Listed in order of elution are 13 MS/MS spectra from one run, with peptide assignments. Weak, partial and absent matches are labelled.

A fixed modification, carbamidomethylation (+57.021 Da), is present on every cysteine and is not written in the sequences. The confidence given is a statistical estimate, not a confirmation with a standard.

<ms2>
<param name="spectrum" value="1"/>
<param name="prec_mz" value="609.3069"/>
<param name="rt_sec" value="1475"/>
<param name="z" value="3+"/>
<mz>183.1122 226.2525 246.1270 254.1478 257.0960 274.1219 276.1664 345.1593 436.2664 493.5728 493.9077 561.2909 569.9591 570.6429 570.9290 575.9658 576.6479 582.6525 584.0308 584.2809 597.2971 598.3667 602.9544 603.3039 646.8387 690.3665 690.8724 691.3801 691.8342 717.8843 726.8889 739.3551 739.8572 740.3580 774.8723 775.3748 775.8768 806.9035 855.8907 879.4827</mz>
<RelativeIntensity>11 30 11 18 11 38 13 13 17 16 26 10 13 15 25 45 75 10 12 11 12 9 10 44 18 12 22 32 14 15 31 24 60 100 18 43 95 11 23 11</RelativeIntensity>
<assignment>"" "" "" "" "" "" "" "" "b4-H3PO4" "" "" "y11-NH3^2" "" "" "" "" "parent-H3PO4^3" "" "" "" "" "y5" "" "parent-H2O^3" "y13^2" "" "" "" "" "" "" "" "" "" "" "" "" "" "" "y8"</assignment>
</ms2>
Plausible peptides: {"RPLS(ph)PGSTAGSHTRPPK": 0.60}

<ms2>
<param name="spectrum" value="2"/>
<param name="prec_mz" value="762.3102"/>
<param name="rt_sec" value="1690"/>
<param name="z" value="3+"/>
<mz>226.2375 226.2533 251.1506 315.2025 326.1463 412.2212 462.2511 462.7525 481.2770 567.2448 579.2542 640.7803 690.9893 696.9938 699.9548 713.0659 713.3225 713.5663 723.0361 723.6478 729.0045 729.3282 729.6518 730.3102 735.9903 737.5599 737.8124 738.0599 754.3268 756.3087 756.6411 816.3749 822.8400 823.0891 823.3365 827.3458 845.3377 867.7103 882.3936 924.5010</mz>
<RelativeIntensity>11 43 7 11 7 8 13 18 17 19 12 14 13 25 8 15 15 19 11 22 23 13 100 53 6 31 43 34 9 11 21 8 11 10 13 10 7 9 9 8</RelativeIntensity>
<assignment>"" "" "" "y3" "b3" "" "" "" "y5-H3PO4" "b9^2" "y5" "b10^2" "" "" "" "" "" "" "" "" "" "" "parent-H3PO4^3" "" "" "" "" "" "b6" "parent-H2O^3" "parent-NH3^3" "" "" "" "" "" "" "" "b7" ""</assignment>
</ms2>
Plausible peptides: {"TSHHYQQHNFSSAT(ph)PS(ph)PAK": 0.35, "TSHHYQQHNFSS(ph)ATPS(ph)PAK": 0.30, "TSHHYQQHNFS(ph)SATPS(ph)PAK": 0.25}

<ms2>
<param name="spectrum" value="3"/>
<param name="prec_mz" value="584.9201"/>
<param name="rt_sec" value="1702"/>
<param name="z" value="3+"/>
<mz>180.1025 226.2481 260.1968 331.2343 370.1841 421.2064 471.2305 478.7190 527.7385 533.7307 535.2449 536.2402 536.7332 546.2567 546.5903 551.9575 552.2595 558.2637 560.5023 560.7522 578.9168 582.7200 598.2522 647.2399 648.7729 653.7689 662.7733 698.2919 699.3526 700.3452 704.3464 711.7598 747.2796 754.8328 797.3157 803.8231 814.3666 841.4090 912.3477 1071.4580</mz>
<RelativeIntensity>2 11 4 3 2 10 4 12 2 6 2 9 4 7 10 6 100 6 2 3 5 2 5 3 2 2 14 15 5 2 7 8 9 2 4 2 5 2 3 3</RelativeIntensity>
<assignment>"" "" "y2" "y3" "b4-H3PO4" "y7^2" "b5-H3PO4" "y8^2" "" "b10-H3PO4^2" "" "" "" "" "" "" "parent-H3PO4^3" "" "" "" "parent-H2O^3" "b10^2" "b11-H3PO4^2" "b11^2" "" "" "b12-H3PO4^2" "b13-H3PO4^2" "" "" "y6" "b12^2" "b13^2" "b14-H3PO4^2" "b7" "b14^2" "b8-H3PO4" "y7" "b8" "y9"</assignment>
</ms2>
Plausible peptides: {"RSGS(ph)TIDDHDEEALK": 0.55, "RS(ph)GSTIDDHDEEALK": 0.30, "RSGST(ph)IDDHDEEALK": 0.10}

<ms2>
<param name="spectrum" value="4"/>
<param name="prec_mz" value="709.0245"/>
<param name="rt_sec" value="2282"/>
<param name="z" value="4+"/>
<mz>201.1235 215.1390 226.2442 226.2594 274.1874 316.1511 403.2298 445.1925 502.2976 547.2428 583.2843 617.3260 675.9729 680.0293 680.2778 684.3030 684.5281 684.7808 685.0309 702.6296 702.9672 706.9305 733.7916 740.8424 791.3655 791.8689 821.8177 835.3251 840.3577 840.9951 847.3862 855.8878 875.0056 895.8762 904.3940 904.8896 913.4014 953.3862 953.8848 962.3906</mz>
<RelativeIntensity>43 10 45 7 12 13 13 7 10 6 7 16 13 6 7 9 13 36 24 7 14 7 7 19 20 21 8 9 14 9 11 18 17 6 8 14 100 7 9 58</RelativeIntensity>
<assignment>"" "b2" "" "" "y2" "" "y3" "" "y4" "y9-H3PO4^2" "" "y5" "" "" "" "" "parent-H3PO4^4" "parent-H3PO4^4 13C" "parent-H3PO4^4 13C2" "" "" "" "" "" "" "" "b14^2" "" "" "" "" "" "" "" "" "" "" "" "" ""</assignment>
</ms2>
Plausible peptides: {"ITSNNM(ox)DHHSCAEEYS(ph)DEDVEVR": 0.75, "ITSNNM(ox)DHHSCAEEY(ph)SDEDVEVR": 0.10}

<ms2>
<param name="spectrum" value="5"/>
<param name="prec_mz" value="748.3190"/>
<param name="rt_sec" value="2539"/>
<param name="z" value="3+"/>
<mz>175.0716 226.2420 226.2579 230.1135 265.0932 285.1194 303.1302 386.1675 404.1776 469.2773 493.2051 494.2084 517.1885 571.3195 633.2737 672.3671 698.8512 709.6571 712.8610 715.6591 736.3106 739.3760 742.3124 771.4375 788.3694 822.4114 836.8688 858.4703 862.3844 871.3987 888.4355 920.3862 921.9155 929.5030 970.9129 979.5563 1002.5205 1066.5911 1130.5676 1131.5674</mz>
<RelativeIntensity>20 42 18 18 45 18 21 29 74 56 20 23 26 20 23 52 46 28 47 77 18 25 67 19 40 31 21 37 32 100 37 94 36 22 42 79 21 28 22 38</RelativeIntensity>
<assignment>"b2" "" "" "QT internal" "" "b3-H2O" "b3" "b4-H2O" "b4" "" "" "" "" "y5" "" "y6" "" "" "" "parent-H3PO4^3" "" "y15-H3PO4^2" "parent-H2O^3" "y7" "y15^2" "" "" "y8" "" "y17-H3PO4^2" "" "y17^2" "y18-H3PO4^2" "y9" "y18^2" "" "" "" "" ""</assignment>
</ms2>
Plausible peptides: {"SSQTPS(ph)PSHS(ph)ASASVTSSLHK": 0.40, "SSQTPS(ph)PSHSAS(ph)ASVTSSLHK": 0.25, "SSQTPS(ph)PS(ph)HSASASVTSSLHK": 0.20}

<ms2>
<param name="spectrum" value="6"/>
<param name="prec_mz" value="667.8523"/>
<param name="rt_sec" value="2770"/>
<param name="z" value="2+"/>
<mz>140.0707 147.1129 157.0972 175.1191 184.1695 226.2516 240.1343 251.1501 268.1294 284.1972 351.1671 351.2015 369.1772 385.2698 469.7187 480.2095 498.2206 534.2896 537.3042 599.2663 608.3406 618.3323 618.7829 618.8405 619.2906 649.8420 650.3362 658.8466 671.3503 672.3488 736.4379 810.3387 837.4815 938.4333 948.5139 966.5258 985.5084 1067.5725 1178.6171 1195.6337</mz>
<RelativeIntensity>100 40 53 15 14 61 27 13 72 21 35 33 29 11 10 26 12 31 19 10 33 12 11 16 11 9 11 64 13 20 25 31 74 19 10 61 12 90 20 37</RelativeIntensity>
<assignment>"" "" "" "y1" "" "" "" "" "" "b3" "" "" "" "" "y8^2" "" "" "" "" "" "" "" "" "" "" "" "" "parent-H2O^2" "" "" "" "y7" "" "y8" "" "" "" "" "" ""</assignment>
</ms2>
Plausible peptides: {"AVIIKSFDDGNR": 0.90}

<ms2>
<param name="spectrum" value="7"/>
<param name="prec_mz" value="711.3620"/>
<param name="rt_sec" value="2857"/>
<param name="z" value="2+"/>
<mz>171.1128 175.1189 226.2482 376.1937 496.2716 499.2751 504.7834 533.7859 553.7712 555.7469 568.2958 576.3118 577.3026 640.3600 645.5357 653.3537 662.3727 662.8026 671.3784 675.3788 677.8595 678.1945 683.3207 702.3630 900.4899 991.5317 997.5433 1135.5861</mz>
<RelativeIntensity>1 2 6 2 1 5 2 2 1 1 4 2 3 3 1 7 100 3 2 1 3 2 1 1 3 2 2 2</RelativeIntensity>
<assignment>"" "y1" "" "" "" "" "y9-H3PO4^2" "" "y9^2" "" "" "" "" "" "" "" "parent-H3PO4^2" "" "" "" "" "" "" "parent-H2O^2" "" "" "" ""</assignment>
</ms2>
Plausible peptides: {"TTLPERPLS(ph)ATR": 0.45, "TTLPERPLSAT(ph)R": 0.15}

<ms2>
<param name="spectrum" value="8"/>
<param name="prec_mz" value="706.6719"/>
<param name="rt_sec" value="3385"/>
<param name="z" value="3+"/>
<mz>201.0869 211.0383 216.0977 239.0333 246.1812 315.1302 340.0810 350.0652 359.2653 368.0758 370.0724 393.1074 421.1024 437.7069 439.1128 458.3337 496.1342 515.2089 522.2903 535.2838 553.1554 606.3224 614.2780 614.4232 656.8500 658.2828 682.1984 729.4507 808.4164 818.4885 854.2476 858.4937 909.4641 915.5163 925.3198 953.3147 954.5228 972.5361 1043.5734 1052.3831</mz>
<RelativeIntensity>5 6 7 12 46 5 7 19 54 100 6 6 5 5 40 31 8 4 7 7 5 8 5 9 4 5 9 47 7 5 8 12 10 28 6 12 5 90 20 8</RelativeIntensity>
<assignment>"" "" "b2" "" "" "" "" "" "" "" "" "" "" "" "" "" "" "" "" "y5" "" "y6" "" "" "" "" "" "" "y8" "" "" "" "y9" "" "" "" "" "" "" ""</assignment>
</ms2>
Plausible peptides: {"SQEVS(ph)EEKIVTTTATTSAR": 0.65, "S(ph)QEVSEEKIVTTTATTSAR": 0.15, "SQEVSEEKIVT(ph)TTATTSAR": 0.10}

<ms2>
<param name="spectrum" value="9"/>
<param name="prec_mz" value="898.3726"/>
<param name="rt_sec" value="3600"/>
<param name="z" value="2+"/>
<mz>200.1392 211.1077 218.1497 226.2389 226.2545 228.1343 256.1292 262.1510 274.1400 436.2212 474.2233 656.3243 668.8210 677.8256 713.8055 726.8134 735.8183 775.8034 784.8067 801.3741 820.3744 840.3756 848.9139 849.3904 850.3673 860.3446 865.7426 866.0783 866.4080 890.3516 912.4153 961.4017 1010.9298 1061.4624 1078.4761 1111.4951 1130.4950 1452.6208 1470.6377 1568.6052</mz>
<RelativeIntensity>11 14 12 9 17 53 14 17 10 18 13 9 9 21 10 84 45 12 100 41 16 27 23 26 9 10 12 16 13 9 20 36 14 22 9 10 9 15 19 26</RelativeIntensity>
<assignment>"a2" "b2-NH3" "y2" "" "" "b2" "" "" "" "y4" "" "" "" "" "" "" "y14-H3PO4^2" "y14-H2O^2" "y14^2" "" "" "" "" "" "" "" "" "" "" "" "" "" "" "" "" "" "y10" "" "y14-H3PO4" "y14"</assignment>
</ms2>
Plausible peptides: {"VQPSS(ph)SGTS(ph)QLQSMAK": 0.30, "VQPSSS(ph)GTS(ph)QLQSMAK": 0.20, "VQPS(ph)SSGTS(ph)QLQSMAK": 0.10, "VQPSS(ph)SGTSQLQS(ph)MAK": 0.05}

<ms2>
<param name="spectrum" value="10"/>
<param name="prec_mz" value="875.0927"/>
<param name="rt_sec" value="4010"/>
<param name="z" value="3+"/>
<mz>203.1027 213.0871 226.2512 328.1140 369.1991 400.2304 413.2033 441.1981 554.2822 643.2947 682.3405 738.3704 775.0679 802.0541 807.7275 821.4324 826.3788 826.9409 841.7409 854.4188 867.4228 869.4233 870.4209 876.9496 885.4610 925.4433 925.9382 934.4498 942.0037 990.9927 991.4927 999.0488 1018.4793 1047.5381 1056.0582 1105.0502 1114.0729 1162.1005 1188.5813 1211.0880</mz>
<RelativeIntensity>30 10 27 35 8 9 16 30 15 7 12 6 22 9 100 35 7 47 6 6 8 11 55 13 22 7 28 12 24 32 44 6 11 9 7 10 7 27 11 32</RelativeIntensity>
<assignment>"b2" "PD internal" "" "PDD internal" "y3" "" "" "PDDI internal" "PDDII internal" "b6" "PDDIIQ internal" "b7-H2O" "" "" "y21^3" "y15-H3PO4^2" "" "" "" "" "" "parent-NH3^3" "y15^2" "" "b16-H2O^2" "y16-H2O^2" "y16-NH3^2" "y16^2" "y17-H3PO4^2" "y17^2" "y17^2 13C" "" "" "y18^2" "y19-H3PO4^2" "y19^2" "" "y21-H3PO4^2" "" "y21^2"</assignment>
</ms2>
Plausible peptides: {"TTPDDIIQPTRPQPLNS(ph)VNSGHR": 0.45, "TTPDDIIQPTRPQPLNSVNS(ph)GHR": 0.40}

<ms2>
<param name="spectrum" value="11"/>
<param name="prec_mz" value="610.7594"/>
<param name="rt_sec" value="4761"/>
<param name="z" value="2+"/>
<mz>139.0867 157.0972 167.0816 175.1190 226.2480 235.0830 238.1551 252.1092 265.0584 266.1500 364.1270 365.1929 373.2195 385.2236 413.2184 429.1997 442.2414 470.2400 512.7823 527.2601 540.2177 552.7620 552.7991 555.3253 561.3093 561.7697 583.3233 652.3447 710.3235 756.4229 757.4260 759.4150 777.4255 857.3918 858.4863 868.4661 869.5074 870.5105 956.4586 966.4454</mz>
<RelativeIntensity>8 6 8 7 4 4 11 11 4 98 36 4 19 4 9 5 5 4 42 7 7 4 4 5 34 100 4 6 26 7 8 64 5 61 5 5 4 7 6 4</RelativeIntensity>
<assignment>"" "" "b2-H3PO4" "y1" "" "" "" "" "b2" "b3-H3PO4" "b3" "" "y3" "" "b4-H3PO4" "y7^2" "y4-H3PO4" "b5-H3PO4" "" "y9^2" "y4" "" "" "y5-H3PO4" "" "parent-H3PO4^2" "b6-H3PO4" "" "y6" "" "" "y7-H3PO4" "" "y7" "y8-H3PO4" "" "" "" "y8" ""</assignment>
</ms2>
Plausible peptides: {"S(ph)PVFGLS(ph)PTR": 0.99}

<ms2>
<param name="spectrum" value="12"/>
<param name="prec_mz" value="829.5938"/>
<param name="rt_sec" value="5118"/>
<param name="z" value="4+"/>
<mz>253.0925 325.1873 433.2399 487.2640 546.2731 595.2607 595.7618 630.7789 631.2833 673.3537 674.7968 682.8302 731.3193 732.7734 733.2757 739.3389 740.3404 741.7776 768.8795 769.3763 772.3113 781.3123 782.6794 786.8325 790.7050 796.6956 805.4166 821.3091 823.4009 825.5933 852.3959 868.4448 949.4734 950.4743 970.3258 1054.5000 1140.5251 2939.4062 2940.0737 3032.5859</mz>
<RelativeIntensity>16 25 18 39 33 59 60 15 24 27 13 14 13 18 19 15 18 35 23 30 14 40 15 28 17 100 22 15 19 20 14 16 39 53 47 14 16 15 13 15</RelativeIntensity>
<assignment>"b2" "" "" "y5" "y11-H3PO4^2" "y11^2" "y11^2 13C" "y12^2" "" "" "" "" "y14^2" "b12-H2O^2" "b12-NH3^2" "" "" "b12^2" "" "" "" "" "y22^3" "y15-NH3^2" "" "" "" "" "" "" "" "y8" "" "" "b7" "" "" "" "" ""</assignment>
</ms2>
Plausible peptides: {"DHYDM(ox)YEPEANTMLQNSAPGS(ph)PFHPAGSR": 0.90}

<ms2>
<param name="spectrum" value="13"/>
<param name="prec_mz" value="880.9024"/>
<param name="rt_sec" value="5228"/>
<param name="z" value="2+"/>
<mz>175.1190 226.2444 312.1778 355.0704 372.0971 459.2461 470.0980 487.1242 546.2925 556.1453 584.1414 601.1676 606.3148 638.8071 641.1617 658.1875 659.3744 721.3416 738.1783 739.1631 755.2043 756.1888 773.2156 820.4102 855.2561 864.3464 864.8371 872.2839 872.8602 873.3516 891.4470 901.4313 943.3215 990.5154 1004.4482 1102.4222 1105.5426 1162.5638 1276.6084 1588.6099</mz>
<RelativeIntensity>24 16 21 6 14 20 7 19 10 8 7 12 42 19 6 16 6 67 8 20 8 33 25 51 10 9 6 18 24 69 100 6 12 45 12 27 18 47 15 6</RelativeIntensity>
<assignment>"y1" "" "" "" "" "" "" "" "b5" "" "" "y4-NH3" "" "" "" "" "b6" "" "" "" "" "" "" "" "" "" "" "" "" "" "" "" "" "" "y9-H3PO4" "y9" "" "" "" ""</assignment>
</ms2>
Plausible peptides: {"VIFDALPTSQAT(ph)M(ox)DR": 0.30, "VIFDALPTS(ph)QATM(ox)DR": 0.25, "VIFDALPT(ph)SQATM(ox)DR": 0.10}

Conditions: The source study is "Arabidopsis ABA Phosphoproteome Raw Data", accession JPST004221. The sample is from Arabidopsis thaliana. The sample: strain: Col-0; genotype: wild type; material: root; treatment: abscisic acid (ABA); dose: 50 µM; time: 0 min; extract: phosphopeptide enrichment (HAMMOC). Protease used: trypsin. The fragmentation method was HCD, and the measurements were made on Q Exactive.